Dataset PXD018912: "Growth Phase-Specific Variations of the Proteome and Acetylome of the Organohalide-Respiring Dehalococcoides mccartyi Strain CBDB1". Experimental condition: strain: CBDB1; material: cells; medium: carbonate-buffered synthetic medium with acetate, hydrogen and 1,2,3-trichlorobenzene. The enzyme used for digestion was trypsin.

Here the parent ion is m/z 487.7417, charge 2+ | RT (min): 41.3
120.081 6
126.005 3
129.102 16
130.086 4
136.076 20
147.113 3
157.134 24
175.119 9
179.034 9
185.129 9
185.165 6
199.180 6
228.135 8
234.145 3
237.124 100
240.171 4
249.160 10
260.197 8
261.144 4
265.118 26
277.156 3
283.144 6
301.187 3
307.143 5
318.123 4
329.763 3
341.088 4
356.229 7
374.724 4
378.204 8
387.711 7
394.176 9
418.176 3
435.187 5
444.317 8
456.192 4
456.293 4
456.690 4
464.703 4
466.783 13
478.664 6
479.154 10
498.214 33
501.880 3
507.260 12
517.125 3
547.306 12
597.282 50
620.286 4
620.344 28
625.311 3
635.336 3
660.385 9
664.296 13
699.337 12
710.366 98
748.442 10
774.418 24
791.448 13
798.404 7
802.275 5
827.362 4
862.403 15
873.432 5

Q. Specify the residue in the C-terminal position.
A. Arginine (R)

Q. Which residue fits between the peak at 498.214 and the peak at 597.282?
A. It works out to 99.068, which fits valine (V) (residue mass 99.068).

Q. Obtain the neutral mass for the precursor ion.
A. Multiplying (m/z − 1.00728) by 2 gives a neutral mass of 973.469 Da.

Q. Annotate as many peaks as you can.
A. 175.12 = y(1) +R; 498.21 = y(3) +YC[Carbamidomethyl]; 597.28 = y(4) +V; 710.37 = y(5) +L; 873.43 = y(6) +Y; 265.12 = b(2) +TY; 378.20 = b(3) +L; 318.12 = y(2)-NH3; 237.12 = a(2); 249.16 = int(YL-CO); 277.16 = int(YL); 136.08 = immonium Y

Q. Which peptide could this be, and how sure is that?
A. TYLVYC[Carbamidomethyl]R - 0.99

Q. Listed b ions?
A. b2 and b3.

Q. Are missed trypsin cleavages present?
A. There are none.

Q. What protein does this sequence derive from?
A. Rhodanese-like domain protein (cbdbA1349, A0A916NVU0), residues 103 to 109.

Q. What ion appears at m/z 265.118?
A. Identity of m/z 265.118: b(2) - the first 2 residues (TY), charge 1+.